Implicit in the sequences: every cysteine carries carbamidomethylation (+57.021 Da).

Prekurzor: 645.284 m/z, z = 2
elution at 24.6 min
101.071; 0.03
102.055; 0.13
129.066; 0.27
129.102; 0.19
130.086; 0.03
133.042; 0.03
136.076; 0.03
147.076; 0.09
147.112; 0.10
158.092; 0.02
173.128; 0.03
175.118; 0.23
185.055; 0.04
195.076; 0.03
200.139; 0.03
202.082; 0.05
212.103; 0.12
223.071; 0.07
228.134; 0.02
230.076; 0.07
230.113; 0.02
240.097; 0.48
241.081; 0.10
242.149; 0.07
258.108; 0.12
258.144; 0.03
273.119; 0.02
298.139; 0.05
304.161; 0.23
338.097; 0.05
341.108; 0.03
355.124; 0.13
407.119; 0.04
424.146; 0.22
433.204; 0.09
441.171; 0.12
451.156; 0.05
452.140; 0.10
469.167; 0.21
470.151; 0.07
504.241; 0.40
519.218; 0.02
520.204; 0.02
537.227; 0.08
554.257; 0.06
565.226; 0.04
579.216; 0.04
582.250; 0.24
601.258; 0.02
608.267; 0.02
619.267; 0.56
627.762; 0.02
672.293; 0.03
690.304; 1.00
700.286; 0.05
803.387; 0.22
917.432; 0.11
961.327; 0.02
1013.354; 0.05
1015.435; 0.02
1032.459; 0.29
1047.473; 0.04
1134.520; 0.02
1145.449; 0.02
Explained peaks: 690.304 (y6+) | 619.267 (y5+) | 240.097 (b2-H2O+) | 504.241 (y4+) | 1032.459 (y9+) | 582.250 (b5-H2O+) | 304.161 (y2+) | 175.118 (y1+) | 803.387 (y7+) | 469.167 (b4-H2O+) | 355.124 (b3-H2O+) | 102.055 (a1+) | 258.108 (b2+) | 917.432 (y8+) | 241.081 (b2-NH3+) | 433.204 (y3+) | 230.076 (internal DN) | 470.151 (b4-NH3+) | 202.082 (internal DN-CO) | 200.139 (internal NL-CO) | 672.293 (y6-H2O+) | 101.071 (Q immonium) | 1015.435 (y9-NH3+) | 228.134 (internal NL) | 601.258 (y5-H2O+) | 158.092 (y1-NH3+) | 230.113 (a2+)
Best hit: EQDNLADAEER (99%)
Modifications: none; Elemental formula: C50H80N16O24; Calculated monoisotopic mass: 1288.5531 Da; Share of listed intensity explained: 68%; Precursor neutral mass: 1288.553 Da; Order taken from the database: E1-Q2

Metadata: Taxon: Homo sapiens. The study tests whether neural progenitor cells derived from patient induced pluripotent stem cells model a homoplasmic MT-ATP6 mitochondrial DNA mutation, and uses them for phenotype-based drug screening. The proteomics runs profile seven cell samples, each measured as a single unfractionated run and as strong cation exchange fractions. Conditions of this sample: method: strong cation exchange fractionation; extract: strong cation exchange peptide fraction; fraction: SCX fraction 2. MS2 fragmentation method: HCD.